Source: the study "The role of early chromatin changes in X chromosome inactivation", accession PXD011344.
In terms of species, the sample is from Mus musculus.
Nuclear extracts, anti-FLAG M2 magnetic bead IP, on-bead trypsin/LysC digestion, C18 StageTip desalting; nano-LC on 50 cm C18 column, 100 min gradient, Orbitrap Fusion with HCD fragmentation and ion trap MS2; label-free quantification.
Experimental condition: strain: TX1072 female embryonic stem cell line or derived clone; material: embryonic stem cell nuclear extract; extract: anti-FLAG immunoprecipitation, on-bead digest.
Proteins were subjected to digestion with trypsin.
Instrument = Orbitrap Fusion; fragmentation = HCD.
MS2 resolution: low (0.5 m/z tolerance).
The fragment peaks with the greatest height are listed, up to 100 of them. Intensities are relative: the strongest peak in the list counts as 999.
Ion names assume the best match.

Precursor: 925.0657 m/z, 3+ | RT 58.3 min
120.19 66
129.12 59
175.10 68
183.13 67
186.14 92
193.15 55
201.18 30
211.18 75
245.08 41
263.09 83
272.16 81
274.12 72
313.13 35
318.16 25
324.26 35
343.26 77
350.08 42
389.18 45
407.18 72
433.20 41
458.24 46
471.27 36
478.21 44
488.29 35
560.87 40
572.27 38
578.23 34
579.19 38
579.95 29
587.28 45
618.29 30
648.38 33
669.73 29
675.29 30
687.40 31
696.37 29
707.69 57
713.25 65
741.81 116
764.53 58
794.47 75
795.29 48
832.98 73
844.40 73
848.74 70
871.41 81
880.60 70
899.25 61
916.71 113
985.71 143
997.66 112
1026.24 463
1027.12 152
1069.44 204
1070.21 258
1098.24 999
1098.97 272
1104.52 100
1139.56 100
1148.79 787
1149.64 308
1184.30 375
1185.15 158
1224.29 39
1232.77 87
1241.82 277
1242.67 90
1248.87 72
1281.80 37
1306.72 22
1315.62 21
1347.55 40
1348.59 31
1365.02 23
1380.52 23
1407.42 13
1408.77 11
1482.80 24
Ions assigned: imm(F) (120.19) | y1+ (175.10) | b3-H2O+ (274.12) | y2-H2O+ (313.13) | b4-H2O+ (389.18) | b4+ (407.18) | b5+ (478.21) | b6+ (579.19) | b7-H2O+ (618.29) | b18++ or y16-H2O++ (871.41) | y16++ (880.60) | y18++ (997.66) | y19++ (1026.24) | y20++ (1069.44) | y21++ (1098.24) | y22-H2O++ (1139.56) | y22++ (1148.79) | y23++ (1184.30) | y24-H2O++ (1232.77) | y24++ (1241.82) | y13+ (1380.52)
Rank 1: GSFDATGSGFSMTFSSSSYSSSGYGRR
Est. probability: 90%
Modified residues: none
Precursor mass error: +1.1 ppm
Backbone bonds with an ion: 10 of 26
Protein's organism: Mus musculus
Neutral mass: 2772.175 Da